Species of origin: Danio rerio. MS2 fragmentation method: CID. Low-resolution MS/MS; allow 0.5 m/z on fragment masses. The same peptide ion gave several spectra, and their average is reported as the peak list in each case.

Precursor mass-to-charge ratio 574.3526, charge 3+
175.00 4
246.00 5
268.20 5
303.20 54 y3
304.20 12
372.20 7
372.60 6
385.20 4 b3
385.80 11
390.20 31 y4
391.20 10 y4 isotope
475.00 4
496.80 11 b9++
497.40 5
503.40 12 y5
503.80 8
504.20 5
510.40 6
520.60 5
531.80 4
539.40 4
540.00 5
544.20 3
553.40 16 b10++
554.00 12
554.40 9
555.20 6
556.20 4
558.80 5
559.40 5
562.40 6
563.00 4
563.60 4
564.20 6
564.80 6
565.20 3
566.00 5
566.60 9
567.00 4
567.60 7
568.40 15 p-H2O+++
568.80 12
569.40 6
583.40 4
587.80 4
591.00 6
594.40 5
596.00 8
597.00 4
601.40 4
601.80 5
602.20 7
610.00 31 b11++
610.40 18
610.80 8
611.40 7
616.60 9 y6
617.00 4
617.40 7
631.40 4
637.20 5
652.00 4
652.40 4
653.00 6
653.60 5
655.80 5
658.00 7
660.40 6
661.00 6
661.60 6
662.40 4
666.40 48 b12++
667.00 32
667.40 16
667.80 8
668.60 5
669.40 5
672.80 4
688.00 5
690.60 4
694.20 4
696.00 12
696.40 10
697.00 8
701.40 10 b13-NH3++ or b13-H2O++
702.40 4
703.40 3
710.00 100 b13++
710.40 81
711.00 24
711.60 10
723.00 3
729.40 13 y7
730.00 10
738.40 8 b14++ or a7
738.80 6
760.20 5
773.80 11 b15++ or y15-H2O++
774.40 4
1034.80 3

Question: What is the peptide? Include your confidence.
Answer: RVEGVPQLLILLSGAR (prob. 0.98)

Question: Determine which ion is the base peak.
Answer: m/z 710.00 corresponds to b13++, i.e. the first 13 residues (RVEGVPQLLILLS), charge 2+.

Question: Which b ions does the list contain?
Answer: b3, b9, b10, b11, b12 and b13.

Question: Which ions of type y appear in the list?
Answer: y3, y4, y5, y6 and y7.

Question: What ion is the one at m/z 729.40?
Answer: m/z 729.40 is due to y7, that is, the last 7 residues (ILLSGAR), charge 1+.